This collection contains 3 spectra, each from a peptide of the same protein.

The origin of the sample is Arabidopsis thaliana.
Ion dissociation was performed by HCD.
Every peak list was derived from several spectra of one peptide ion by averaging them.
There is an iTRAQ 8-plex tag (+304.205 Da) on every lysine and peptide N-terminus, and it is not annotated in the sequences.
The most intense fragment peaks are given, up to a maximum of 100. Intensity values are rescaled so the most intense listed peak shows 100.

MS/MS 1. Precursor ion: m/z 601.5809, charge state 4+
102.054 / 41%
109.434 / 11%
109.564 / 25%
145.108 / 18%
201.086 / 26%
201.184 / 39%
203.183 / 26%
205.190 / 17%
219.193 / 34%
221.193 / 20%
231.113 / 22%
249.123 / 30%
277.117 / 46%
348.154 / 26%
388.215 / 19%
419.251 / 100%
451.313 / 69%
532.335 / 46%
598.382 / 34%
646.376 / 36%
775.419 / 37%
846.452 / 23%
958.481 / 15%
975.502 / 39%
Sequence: NLNEAEFEALLQEFK
ID confidence: 0.99
Peak identities: y1+ at 451.313 | y2+ at 598.382 | b1+ at 419.251 | b2+ at 532.335 | b3+ at 646.376 | b4+ at 775.419 | b5+ at 846.452 | b6+ at 975.502 | internal-EA at 201.086 | internal-EF-CO at 249.123 | internal-EF at 277.117 | internal-AEF at 348.154 | imm(E) at 102.054

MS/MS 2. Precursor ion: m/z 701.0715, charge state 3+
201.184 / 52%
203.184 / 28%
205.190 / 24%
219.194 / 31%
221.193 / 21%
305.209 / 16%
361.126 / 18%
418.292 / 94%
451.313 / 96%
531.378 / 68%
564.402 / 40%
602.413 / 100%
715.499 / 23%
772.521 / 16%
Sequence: LLAIGETDDASFIK
ID confidence: 0.99
Peak identities: y1+ at 451.313 | y2+ at 564.402 | b1+ at 418.292 | b2+ at 531.378 | b3+ at 602.413 | b4+ at 715.499 | b5+ at 772.521 | tag ion at 305.209

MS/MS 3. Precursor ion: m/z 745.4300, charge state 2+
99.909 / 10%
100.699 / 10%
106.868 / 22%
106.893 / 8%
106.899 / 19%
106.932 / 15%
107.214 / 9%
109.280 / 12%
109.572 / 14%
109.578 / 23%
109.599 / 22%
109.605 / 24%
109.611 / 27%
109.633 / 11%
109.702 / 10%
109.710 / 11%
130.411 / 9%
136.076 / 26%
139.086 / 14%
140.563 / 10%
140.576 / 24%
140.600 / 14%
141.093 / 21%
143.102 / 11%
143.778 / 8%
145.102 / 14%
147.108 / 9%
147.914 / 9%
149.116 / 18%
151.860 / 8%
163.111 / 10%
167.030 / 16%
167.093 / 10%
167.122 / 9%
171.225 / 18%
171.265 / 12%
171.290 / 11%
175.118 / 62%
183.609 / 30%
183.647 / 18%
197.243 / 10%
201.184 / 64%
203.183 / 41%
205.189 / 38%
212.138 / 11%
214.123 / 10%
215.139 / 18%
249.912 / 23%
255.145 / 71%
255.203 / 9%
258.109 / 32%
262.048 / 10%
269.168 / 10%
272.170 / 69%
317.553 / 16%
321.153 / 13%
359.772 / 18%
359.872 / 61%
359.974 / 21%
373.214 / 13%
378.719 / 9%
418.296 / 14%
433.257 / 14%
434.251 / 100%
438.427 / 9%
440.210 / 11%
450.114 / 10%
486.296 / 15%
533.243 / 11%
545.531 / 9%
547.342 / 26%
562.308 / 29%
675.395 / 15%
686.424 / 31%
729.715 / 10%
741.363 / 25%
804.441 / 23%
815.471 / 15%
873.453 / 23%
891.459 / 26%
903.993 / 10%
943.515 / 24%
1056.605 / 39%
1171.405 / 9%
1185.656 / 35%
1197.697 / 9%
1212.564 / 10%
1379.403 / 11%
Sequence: EIQESLLTPR
ID confidence: 0.99
Peak identities: y1+ at 175.118 | y2+ at 272.170 | y3+ at 373.214 | y4+ at 486.296 | y6+ at 686.424 | y7+ at 815.471 | y8+ at 943.515 | y9+ at 1056.605 | b1+ at 434.251 | b2+ at 547.342 | b3+ at 675.395 | b4+ at 804.441 | b5+ at 891.459 | y2-NH3+ at 255.145 | b5-H2O+ at 873.453

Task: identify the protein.
Magnesium-protoporphyrin IX monomethyl ester [oxidative] cyclase, chloroplastic (CRD1, Q9M591).

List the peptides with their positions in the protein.
EIQESLLTPR (60-69), NLNEAEFEALLQEFK (89-103), LLAIGETDDASFIK (356-369).

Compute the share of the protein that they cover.
The peptides include 39 of the 409 residues of the protein (10%).